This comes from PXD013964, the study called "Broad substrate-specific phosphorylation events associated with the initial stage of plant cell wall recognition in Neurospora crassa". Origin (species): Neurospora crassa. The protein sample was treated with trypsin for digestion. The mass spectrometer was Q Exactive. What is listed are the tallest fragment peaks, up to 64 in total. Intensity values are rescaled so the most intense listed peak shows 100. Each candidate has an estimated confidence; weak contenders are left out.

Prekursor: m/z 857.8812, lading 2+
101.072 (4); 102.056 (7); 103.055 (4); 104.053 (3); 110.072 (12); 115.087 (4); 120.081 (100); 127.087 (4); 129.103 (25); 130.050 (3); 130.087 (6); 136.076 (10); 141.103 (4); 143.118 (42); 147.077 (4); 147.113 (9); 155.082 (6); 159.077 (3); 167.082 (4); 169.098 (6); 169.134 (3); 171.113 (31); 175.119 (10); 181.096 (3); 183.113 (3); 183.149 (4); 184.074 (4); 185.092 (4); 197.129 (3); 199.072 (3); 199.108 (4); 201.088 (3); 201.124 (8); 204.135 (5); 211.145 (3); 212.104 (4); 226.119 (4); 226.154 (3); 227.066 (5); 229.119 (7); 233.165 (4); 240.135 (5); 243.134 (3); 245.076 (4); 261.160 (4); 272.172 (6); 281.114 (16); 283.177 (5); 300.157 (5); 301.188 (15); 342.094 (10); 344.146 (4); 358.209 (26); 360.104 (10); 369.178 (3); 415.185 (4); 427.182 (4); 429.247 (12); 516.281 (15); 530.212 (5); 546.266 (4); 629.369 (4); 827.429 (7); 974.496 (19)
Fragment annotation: 147.113 -> y1+ +K | 204.135 -> y2+ +G | 301.188 -> y3+ +P | 358.209 -> y4+ +G | 429.247 -> y5+ +A | 516.281 -> y6+ +S | 629.369 -> y7+ +L | 171.113 -> b2+ +AV | 300.157 -> b3+ +E | 415.185 -> b4+ +D | 530.212 -> b5+ +D | 129.103 -> y1-H2O+ | 130.087 -> y1-NH3+ | 283.177 -> y3-H2O+ | 827.429 -> y9-H3PO4+ | 974.496 -> y10-H3PO4+ | 143.118 -> a2+ | 127.087 -> int. GP-CO | 155.082 -> int. GP | 159.077 -> int. SA | 183.113 -> int. LS-H2O | 201.124 -> int. LS | 212.104 -> int. GPG | 226.119 -> int. AGP | 227.066 -> int. ED-H2O | 229.119 -> int. VE | 233.165 -> int. IF-CO | 243.134 -> int. EL | 245.076 -> int. ED | 261.160 -> int. IF | 342.094 -> int. EDD-H2O | 344.146 -> int. VED | 360.104 -> int. EDD | 102.056 -> imm E | 120.081 -> imm F
Candidate: AVEDDIFS(ph)ELSAGPGK
Posterior probability: 99%
Molecular formula: C71H112N17O30P
Calculated monoisotopic mass: 1713.7499 Da
Error: -1.2 ppm
Share of listed intensity explained: 74%
Cleavages seen: 11 of 15
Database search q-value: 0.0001
Protein: Double-strand-break repair protein rad21 (NCU03291, Q7SDW4)
Protein's organism: Neurospora crassa